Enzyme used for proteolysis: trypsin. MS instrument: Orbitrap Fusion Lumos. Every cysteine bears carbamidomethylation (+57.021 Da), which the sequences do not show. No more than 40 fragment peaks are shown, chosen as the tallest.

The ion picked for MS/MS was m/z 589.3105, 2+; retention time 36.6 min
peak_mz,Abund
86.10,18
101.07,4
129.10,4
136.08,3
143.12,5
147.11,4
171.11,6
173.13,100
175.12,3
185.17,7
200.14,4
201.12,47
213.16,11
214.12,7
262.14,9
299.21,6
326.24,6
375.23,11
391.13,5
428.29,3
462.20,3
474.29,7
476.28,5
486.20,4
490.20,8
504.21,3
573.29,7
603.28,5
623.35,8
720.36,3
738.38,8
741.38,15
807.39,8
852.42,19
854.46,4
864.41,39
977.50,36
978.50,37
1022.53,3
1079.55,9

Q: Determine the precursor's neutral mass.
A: From (m/z − 1.00728) × 2 we get 1176.606 Da.

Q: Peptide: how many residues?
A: 11 residues.

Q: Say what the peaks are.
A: 173.13 (a2), 201.12 (b2), 864.41 (y8), 978.50 (y9 isotope), 977.50 (y9), 86.10 (imm. L/I), 213.16 (internal VI), 375.23 (y3), 262.14 (y2), 807.39 (y7), 474.29 (y4), 185.17 (internal VI-CO), 171.11 (internal IG), 143.12 (internal IG-CO), 391.13 (internal GSMD), 129.10 (y1-H2O), 147.11 (y1), 720.36 (y6)

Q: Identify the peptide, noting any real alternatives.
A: TVIGSMDVIDK 0.99
Likely interfering peptide: VGGINDFTSIR (2+), giving 175.12 (y1), 214.12 (b3), 476.28 (y4), 623.35 (y5), 738.38 (y6), 852.42 (y7), 1022.53 (y9), 1079.55 (y10)